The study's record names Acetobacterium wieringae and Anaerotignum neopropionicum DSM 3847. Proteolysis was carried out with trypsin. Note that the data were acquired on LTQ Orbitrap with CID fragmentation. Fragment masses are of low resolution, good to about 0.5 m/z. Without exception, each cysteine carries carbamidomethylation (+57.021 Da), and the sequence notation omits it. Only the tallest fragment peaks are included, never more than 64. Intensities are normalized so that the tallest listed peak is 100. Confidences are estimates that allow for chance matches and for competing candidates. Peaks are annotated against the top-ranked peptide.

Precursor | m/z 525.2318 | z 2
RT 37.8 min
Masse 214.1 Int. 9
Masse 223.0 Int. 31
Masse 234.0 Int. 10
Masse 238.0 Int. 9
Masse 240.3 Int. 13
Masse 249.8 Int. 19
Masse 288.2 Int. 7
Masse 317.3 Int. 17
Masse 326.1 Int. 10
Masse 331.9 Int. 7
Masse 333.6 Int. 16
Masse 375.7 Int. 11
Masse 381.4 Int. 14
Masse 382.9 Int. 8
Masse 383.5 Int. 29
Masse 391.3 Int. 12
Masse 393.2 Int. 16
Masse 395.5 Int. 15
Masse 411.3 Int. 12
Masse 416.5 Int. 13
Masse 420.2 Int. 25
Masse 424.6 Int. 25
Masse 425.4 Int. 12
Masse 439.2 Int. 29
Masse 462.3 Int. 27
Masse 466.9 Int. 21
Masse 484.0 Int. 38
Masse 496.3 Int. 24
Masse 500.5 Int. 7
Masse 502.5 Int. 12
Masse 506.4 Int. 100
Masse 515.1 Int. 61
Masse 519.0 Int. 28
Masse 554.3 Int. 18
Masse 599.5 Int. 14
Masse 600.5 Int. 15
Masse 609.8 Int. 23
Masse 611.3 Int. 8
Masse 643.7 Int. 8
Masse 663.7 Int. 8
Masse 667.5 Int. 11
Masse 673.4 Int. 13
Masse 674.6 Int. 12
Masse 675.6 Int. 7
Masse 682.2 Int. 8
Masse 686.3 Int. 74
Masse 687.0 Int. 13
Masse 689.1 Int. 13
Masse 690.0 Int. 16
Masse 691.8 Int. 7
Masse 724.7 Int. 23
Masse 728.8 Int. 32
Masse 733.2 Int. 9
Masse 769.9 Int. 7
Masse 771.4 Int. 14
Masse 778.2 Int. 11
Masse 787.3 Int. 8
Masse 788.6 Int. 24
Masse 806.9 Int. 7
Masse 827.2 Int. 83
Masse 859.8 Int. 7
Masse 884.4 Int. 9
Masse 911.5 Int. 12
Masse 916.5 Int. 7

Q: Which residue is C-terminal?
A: Residue: phenylalanine (F).

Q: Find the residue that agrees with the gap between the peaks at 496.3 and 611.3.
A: The spacing comes out at 115.0. That corresponds to aspartate (D), residue mass 115.0.

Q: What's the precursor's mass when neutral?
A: 1048.449 Da [(m/z − 1.00728) × 2].

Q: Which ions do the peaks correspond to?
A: [(223.0, "y2"), (496.3, "y4"), (611.3, "y5"), (326.1, "b3"), (439.2, "b4"), (554.3, "b5"), (667.5, "b6"), (827.2, "b7"), (884.4, "b8")]

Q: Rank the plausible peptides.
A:
1. GHMIDLCGF - very strong

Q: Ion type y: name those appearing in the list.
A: y2, y4 and y5.